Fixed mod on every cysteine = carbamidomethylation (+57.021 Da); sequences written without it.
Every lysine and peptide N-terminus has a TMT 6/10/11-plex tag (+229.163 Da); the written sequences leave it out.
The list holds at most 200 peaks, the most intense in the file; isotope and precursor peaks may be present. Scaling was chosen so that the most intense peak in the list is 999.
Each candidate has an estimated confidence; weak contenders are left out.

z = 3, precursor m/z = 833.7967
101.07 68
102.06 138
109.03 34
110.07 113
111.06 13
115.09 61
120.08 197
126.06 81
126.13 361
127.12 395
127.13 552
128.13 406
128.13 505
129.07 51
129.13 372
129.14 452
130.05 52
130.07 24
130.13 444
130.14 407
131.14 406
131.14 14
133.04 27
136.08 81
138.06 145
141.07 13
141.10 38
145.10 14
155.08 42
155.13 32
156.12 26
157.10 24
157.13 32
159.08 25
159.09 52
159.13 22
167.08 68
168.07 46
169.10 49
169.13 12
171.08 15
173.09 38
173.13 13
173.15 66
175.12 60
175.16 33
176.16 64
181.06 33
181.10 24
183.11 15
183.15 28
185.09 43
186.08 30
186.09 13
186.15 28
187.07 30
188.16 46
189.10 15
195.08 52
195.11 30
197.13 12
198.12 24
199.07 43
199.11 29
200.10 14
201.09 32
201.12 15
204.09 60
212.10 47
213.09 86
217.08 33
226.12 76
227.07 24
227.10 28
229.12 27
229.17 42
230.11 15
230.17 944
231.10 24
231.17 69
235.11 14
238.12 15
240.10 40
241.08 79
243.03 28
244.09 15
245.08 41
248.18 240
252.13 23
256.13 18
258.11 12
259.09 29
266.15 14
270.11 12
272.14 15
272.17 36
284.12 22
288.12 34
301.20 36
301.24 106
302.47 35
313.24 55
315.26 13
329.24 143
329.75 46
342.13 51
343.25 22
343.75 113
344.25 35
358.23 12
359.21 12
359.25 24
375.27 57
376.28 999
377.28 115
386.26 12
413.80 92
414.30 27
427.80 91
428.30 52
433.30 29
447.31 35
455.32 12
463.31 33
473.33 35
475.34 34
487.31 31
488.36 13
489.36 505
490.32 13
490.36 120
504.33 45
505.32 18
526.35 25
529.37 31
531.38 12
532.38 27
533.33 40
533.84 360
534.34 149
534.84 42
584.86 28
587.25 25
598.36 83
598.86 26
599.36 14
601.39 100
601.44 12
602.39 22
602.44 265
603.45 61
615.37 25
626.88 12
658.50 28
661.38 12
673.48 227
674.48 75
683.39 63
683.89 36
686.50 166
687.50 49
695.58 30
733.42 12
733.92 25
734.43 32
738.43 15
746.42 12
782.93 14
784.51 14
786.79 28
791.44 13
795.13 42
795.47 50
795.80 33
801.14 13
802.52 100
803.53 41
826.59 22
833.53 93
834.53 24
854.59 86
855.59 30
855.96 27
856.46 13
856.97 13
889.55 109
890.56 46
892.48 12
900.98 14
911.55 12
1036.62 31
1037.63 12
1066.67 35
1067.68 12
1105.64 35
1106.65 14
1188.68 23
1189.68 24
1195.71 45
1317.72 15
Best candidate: VKPAPDETS[+79.9663]FSEALLK - likely, 75%; else VKPAPDET[+79.9663]SFSEALLK - unlikely, 20%
The fragments leave the site open.
Organism: Homo sapiens | Neutral mass: 2498.368 Da
Ions assigned, assuming the first: 376.28: y1; 230.17: tag ion; 127.13: tag reporter; 128.13: tag reporter; 489.36: y2; 129.14: tag reporter; 130.13: tag reporter; 130.14: tag reporter; 131.14: tag reporter; 128.13: tag reporter; 127.12: tag reporter; 129.13: tag reporter; 126.13: tag reporter; 533.84: b6++; 602.44: y3; 673.48: y4; 120.08: immonium F; 686.50: b2; 534.34: b6++ isotope; 329.24: b1; 102.06: immonium E; 490.36: y2 isotope; 377.28: y1 isotope; 343.75: b2++; 889.55: y6; 301.24: a1; 802.52: y5; 427.80: b4++; 854.59: b4; 213.09: int. PD; 598.36: b7++; 674.48: y4 isotope; 231.17: tag ion isotope; 683.39: b9-H3PO4++; 603.45: y3 isotope; 428.30: b4++ isotope; 342.13: int. PDE; 687.50: b2 isotope; 169.10: int. PA; 890.56: y6 isotope; 1195.71: b7; 185.09: int. PD-CO; 199.07: int. SE-H2O; 534.84: b6++ 2nd isotope; 803.53: y5 isotope; 245.08: int. DE; 173.09: int. EA-CO; 141.10: int. PA-CO; 683.89: b9-H3PO4++ isotope; 1066.67: b6; 344.25: b2++ isotope; 1105.64: y8-H3PO4; 288.12: int. SEA; 217.08: int. SE; 201.09: int. EA; 1036.62: y7; 855.59: b4 isotope; 658.50: a2; 598.86: b7++ isotope; 526.35: int. KPA; 227.07: int. DE-H2O; 231.10: int. ET; 359.25: y1-NH3; 284.12: int. APD; 826.59: a4; 131.14: tag reporter; 599.36: b7++ 2nd isotope; 235.11: int. FS; 784.51: y5-H2O; 266.15: int. PAP; 1106.65: y8-H3PO4 isotope; 801.14: p-H3PO4+++; 270.11: int. SEA-H2O; 455.32: int. KP; 1067.68: b6 isotope; 1037.63: y7 isotope

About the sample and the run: organism=Homo sapiens. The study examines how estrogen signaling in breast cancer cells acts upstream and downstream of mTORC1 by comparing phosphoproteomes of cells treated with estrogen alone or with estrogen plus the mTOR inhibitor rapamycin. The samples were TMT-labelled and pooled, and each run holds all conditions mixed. Experimental condition: strain: MCF-7; material: cells; mixed conditions: estrogen; estrogen plus rapamycin. Source instrument: Q Exactive.